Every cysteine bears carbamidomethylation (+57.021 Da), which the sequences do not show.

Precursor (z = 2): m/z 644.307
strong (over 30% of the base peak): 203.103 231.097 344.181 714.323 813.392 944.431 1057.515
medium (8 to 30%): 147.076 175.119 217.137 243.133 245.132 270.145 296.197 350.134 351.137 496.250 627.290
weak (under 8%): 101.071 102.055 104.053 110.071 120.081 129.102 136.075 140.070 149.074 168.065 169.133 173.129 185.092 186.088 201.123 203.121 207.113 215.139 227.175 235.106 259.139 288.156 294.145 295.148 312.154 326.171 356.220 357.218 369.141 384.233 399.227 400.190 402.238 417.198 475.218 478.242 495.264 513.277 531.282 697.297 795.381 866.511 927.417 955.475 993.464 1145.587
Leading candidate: TELMVSMGYTR
Match probability: 0.99
Modifications: none
Molecular formula: C54H90N14O18S2
Calculated monoisotopic mass: 1286.5999 Da
Intensity explained: 74%
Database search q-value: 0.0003
Neutral mass: 1286.599 Da
Order not fixed by the main ion series: T1-E2, G8-T10
Explained peaks: 102.055 [immonium E], 104.053 [immonium M], 136.075 [immonium Y], 175.119 [y1], 203.103 [a2], 215.139 [int(EL-CO)], 217.137 [int(LM-CO)], 231.097 [b2], 243.133 [int(EL)], 245.132 [int(LM)], 259.139 [y2-NH3], 326.171 [b3-H2O], 344.181 [b3], 475.218 [b4], 478.242 [y4-H2O], 496.250 [y4], 627.290 [y5], 697.297 [y6-NH3], 714.323 [y6], 795.381 [y7-H2O], 813.392 [y7], 944.431 [y8], 1057.515 [y9]

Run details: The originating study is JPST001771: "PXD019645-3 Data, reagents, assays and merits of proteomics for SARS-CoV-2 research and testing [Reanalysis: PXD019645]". Experimental condition: material: cells. The digesting enzyme was trypsin. Spectra were acquired on Orbitrap Fusion Lumos.